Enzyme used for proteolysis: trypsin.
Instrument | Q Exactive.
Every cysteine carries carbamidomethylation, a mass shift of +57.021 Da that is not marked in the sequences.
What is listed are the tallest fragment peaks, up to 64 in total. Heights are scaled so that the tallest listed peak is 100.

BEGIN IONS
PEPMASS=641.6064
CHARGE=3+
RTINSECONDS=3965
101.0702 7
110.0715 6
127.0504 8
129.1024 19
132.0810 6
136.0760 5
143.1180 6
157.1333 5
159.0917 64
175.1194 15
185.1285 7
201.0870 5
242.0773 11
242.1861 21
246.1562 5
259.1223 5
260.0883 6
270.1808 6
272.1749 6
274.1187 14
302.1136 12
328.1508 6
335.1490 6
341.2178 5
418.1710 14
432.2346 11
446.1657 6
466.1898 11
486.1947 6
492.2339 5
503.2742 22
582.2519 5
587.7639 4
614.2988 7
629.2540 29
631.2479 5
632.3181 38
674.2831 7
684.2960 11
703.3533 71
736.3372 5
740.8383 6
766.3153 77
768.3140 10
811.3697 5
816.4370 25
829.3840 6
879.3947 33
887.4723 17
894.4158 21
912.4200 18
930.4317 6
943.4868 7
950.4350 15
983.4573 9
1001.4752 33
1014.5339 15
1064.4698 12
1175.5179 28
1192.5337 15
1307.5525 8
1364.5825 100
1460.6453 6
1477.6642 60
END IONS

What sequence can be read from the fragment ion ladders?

The precursor at m/z 641.6064, charge 3+, has a neutral mass of 1921.797 Da.

y series read C-terminus first; origin at water plus a proton (19.018):
y1 175.1194: +156.1016 = R
y2 335.1490: +160.0296 = C(+57.02)
y3 466.1898: +131.0408 = M
y4 629.2540: +163.0642 = Y
y5 766.3153: +137.0613 = H
y6 879.3947: +113.0794 = L/I
y7 950.4350: +71.0403 = A
y8 1064.4698: +114.0348 = N
y9 1192.5337: +128.0639 = Q
y10 1307.5525: +115.0188 = D
y11 1364.5825: +57.0300 = G
y12 1477.6642: +113.0817 = L/I
What remains between the final y ion and the whole peptide (MH+)? 445.14 = a gap that this step does not resolve

b ions, from the N-terminus, starting at a proton (1.007):
b? 260.0883: +259.0810 = a gap, perhaps C(+57.02) + V, or M + Q
b? 446.1657: +186.0774 = W

Together the steps give (259.0810 Da)WLGDQNALHYMCR, with each open stretch written as its mass. Mass does not tell L from I, so L stands for either.

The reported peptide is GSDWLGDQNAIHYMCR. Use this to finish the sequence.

Gap 259.0810 -> GSD (259.080)
The whole peptide comes to 1921.820 Da, against 1921.797 measured.

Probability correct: 90%
Annotation: {"101.0702": "Imm-Q", "110.0715": "Imm-H", "127.0504": "b2-18", "136.0760": "Imm-Y", "157.1333": "internal AI-28", "159.0917": "Imm-W", "175.1194": "y1", "185.1285": "internal AI", "242.0773": "b3-18", "260.0883": "b3", "274.1187": "internal DW-28", "302.1136": "internal DW", "335.1490": "y2", "418.1710": "a4", "446.1657": "b4", "466.1898": "y3", "629.2540": "y4", "674.2831": "y11-17^2", "766.3153": "y5", "879.3947": "y6", "950.4350": "y7", "1064.4698": "y8", "1175.5179": "y9-17", "1192.5337": "y9", "1307.5525": "y10", "1364.5825": "y11", "1460.6453": "y12-17", "1477.6642": "y12"}